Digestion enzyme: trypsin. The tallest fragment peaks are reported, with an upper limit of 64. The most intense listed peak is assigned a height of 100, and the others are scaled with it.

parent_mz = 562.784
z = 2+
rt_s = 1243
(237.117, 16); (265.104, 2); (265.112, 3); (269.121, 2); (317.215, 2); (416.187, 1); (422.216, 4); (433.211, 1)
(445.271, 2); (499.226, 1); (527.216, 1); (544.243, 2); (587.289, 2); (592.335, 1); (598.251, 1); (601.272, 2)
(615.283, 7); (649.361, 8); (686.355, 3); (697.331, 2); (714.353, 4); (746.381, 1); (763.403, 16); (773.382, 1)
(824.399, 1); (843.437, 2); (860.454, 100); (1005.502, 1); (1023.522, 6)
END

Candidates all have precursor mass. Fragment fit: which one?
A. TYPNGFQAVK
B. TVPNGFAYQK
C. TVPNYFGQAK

Candidate A, TYPNGFQAVK.

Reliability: confident, 99%
Peak assignments: y3 317.215, y4 445.271, y5 592.335, y6 649.361, y7 763.403, y8 860.454, y9 1023.522, b2 265.112, y7-NH3 746.381, y8-NH3++ 422.216, a2 237.117, int PNG 269.121, int PNGF 416.187, int PNGFQ 544.243, int PNGFQA 615.283